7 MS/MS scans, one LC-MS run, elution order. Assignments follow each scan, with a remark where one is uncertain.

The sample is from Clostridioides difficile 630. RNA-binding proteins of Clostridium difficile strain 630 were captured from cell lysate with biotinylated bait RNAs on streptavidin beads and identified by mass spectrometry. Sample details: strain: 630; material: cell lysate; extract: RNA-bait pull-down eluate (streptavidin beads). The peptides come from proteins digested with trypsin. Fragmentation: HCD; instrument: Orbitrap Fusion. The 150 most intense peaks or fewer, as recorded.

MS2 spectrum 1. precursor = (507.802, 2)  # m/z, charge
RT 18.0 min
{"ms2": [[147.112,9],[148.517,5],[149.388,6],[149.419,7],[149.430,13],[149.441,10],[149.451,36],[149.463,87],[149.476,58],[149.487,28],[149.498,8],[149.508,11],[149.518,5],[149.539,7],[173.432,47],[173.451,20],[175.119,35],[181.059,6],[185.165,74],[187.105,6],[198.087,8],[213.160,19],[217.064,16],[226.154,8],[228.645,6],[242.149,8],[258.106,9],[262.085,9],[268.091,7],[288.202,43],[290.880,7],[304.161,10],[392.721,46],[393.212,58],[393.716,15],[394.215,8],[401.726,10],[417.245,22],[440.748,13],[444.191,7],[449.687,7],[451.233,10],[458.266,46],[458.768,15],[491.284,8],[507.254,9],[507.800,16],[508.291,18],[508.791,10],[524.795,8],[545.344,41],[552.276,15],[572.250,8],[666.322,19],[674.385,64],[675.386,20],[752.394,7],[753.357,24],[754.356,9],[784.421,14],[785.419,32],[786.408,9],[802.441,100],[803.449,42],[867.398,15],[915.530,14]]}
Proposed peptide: VLQEKEIR
Posterior probability: 99%
Peak identities:
y1: 175.119
y2: 288.202
y3: 417.245
y4: 545.344
y5: 674.385
y6: 802.441
y6^2+: 401.726
y7: 915.530
y7^2+: 458.266
b2: 213.160
y6-H2O: 784.421
y6-NH3: 785.419
y6-H2O^2+: 392.721
y6-NH3^2+: 393.212
a2: 185.165
precursor^2+: 507.800
LQ internal: 242.149
QE internal: 258.106
y6-NH3^2+ iso1: 393.716
y6-NH3^2+ iso2: 394.215
y7^2+ iso1: 458.768
y5 iso1: 675.386
y6 iso1: 803.449

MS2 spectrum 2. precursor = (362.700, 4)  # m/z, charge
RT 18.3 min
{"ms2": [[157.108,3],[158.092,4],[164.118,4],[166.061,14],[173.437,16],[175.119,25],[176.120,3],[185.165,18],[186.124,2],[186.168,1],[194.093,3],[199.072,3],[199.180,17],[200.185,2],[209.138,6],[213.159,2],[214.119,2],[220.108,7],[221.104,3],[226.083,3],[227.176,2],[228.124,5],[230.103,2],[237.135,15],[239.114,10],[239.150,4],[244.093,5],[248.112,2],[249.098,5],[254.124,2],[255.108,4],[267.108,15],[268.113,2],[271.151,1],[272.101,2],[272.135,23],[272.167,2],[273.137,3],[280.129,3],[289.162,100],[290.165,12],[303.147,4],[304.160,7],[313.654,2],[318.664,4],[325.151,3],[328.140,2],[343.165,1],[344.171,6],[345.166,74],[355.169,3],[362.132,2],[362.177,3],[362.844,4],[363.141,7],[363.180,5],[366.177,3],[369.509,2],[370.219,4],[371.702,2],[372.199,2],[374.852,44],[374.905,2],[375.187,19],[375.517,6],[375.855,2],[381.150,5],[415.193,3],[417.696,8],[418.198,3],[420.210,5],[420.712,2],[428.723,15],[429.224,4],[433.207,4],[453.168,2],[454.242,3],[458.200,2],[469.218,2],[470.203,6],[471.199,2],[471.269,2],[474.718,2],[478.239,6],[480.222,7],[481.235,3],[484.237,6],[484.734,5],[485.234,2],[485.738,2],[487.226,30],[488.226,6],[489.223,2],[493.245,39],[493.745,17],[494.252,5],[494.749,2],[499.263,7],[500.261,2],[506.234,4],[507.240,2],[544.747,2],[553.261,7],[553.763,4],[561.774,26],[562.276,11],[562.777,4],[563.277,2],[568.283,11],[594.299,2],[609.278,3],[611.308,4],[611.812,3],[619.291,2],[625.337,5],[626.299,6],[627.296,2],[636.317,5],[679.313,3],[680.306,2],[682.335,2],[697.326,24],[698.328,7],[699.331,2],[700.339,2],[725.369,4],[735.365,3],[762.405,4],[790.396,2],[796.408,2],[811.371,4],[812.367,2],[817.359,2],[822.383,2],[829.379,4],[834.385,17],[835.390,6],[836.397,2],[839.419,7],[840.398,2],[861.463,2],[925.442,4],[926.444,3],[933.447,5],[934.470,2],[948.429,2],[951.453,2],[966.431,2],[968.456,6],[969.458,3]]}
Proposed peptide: unassigned

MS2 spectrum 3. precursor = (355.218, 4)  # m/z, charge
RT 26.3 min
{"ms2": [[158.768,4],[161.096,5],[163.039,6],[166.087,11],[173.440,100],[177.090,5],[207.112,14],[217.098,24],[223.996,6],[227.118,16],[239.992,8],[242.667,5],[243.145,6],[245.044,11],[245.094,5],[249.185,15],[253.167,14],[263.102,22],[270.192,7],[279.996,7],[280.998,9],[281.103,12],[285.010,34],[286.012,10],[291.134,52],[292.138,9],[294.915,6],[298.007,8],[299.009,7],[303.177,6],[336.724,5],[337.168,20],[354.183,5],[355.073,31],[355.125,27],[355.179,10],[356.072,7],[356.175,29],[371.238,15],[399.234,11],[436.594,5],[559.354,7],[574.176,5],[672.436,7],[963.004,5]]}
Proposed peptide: LRELSFLNKGIK
Posterior probability: 75%
Peak identities:
y5: 559.354
y6: 672.436
y6^2+: 336.724
b2: 270.192
b3: 399.234
b2-NH3: 253.167
a3: 371.238

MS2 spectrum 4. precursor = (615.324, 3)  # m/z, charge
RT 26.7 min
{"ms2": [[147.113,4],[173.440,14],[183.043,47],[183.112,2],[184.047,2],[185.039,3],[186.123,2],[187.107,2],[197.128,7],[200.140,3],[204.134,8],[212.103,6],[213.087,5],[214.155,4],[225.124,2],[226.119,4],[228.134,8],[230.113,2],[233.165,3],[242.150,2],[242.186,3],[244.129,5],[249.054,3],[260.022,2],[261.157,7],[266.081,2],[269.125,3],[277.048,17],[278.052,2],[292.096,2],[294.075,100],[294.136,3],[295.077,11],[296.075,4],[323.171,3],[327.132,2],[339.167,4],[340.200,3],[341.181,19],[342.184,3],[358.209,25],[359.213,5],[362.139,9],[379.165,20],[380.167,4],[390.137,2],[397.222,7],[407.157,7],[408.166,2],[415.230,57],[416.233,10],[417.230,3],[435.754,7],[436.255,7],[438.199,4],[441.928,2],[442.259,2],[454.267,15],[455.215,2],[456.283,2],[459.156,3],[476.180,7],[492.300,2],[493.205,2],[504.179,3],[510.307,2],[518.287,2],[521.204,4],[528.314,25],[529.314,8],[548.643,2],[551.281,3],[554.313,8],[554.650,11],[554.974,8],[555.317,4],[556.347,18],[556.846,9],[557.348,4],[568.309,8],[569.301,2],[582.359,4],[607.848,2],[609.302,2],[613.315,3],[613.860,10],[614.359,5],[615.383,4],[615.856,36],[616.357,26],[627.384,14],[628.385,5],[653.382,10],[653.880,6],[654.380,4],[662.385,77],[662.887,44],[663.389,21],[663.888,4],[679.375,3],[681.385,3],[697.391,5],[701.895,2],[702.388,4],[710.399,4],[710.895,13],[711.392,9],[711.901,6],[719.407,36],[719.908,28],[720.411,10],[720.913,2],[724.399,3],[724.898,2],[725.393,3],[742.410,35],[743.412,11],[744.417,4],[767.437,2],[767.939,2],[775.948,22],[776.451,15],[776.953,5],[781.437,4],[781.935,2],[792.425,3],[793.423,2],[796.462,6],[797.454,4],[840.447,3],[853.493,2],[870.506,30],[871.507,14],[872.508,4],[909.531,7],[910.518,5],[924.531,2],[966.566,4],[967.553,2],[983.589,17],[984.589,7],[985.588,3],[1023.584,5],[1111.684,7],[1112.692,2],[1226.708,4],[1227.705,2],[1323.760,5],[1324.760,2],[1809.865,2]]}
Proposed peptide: unknown

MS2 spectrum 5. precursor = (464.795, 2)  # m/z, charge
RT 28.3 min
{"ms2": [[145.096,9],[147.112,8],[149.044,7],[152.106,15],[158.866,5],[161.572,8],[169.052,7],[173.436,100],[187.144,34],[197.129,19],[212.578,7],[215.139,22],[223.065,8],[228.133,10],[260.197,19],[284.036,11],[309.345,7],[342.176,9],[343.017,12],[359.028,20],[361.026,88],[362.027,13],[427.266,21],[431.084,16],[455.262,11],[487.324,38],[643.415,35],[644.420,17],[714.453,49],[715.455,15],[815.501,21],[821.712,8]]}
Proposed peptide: LTAGVGGLLK
Posterior probability: 98%
Peak identities:
y1: 147.112
y2: 260.197
y5: 487.324
y7: 643.415
y8: 714.453
y9: 815.501
b2: 215.139
b2-H2O: 197.129
a2: 187.144
AGV internal: 228.133
y7 iso1: 644.420
y8 iso1: 715.455

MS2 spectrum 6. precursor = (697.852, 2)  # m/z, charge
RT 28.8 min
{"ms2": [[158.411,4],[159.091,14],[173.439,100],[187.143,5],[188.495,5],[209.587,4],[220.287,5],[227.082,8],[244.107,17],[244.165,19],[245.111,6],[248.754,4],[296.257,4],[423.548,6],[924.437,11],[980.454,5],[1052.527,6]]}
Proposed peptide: WGVTTSQDYLPK
Posterior probability: 90%
Peak identities:
y2: 244.165
y9: 1052.527
b2: 244.107
imm W: 159.091
b2 iso1: 245.111

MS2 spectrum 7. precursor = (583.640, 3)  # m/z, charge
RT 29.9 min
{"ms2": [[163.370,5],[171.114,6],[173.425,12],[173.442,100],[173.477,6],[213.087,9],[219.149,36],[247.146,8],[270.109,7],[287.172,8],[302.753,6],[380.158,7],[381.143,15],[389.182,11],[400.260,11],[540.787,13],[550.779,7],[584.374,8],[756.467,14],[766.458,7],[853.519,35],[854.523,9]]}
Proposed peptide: none found